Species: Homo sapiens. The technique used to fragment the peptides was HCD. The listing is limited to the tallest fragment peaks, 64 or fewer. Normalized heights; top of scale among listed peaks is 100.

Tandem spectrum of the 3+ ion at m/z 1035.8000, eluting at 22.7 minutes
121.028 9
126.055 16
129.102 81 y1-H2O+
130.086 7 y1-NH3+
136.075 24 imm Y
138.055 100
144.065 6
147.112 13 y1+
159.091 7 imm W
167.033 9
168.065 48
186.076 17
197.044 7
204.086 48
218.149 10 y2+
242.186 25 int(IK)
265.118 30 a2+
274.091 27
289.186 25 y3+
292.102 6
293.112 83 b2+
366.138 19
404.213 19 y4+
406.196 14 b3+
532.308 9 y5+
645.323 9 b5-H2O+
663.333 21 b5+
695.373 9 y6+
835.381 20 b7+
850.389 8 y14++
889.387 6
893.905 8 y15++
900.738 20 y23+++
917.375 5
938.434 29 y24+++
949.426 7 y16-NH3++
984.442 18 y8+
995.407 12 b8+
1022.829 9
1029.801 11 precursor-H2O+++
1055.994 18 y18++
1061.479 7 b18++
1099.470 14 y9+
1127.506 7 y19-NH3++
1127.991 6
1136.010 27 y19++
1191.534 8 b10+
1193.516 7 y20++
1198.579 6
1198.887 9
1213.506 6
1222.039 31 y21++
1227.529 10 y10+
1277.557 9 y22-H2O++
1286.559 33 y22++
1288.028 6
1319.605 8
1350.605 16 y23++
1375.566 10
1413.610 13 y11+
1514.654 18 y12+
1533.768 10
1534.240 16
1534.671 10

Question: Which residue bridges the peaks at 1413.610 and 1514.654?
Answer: Subtraction gives 101.044, which matches the residue mass of threonine (T) (101.048).

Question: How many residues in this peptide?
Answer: Residues: 26.

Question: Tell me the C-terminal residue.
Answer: Lysine, K.

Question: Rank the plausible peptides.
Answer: YEIKEGDC[Carbamidomethyl]PVQSGKTWQDC[Carbamidomethyl]EYKDAAK [99%]